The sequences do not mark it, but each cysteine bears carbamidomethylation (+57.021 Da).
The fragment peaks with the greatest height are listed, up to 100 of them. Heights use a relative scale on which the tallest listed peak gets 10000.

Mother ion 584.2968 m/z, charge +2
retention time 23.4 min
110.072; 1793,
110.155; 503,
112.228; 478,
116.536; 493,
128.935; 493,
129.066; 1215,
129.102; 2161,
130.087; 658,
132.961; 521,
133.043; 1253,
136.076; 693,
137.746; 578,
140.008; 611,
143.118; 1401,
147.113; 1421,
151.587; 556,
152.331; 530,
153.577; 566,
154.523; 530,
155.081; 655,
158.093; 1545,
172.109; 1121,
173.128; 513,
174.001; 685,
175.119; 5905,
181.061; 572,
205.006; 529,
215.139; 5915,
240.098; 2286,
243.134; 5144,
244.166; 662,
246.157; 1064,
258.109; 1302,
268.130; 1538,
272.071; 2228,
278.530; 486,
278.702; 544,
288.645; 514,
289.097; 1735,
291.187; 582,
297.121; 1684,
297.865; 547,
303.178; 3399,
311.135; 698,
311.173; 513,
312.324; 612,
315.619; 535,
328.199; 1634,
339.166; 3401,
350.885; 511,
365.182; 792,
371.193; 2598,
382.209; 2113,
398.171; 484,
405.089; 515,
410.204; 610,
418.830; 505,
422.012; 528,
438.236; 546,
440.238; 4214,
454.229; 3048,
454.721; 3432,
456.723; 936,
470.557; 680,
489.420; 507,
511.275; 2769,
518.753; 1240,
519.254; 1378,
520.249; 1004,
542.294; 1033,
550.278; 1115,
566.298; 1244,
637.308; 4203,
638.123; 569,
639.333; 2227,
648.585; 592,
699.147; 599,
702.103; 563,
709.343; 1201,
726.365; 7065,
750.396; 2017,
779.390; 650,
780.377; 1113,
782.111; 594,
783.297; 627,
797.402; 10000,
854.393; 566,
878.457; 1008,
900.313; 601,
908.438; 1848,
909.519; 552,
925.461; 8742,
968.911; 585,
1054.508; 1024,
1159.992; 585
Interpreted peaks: imm. H 110.07, internal-GA 129.07, y1-17 158.09, y1 175.12, a2 215.14, internal-EQ-18 240.10, b2 243.13, y2 246.16, internal-EQ 258.11, y3 303.18, b3 371.19, y4 440.24, y9-18^2+ 454.23, y9-17^2+ 454.72, y5 511.28, y10-18^2+ 518.75, y10-18^2+ M+1 519.25, y6 639.33, y7-17 709.34, y7 726.37, y8-18 779.39, y8-17 780.38, y8 797.40, y9-17 908.44, y9 925.46, y10 1054.51
Top candidate: LEQASQAHGAR - 0.99
Intensity explained: 57% | Neutral mass: 1166.579 Da | Stretches of unproven order: none

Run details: Source species: Homo sapiens. Recorded for this sample: clinical group: histologically normal; time: adult; material: natural killer cells; extract: SDS-PAGE gel protein fractionation; method: gel fractionation, LTQ Orbitrap Elite; fraction: 04. The fragments were produced by HCD.